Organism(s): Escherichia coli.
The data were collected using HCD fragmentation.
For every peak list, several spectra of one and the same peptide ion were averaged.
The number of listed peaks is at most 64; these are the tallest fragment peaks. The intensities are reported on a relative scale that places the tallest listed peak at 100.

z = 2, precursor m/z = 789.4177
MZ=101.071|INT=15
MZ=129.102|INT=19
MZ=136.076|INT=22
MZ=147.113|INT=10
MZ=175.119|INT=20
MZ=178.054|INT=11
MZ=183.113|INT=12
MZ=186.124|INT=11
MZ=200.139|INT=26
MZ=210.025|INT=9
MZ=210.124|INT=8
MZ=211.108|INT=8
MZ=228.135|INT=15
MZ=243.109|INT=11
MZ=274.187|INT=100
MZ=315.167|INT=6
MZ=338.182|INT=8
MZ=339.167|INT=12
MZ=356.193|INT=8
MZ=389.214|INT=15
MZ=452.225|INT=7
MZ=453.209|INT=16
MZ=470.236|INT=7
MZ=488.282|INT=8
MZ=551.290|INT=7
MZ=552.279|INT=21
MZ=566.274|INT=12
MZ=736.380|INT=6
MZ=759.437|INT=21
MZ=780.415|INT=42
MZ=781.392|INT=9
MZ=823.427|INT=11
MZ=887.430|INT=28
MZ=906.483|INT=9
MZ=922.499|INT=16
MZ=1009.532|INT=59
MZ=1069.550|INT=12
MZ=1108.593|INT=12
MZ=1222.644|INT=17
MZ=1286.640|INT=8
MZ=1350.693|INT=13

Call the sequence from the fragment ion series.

The 2+ precursor ion, m/z 789.4177, has neutral mass 1576.821 Da.

y ions: C-terminus first, starting mass water plus a proton (19.018):
y1 175.119: +156.101 = R
y2 274.187: +99.068 = V
y3 389.214: +115.027 = perhaps D
y4 488.282: +99.068 = V
y 759.437: +271.155 = a gap, not read here
y 922.499: +163.062 = Y
y 1009.532: +87.033 = S
y 1108.593: +99.061 = V
y 1222.644: +114.051 = N
y 1350.693: +128.049 = Q
The gap from the last y ion to the whole peptide (MH+) is 227.14, which corresponds to a gap, perhaps A + R, or L/I + N, or Q + V

b ions read from the N-terminal end; the starting point is a proton (1.007):
b2 228.135: +227.128 = a gap, perhaps A + R, or L/I + N, or Q + V
b3 356.193: +128.058 = Q
b4 470.236: +114.043 = N

Combined: [227.128 Da]QNVSY[271.155 Da]V[115.027 Da]VR. These steps give only the mass of each gap.

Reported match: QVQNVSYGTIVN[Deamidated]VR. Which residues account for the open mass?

- QV: calculated 227.127, observed 227.128
- GTI: calculated 271.153, observed 271.155
- N[Deamidated]: calculated 115.027, observed 115.027
Its calculated mass is 1576.821 Da, and the precursor gives 1576.821.

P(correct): 99%
Marked peaks: 101.071 is a1; 136.076 is imm(Y); 175.119 is y1; 200.139 is a2; 210.124 is b2-H2O; 211.108 is b2-NH3; 228.135 is b2; 243.109 is int QN; 274.187 is y2; 338.182 is b3-H2O; 339.167 is b3-NH3; 356.193 is b3; 389.214 is y3; 452.225 is b4-H2O; 453.209 is b4-NH3; 470.236 is b4; 488.282 is y4; 551.290 is b5-H2O; 552.279 is b5-NH3; 759.437 is y7; 780.415 is p-H2O++; 922.499 is y8; 1009.532 is y9; 1108.593 is y10; 1222.644 is y11; 1286.640 is b12-H2O; 1350.693 is y12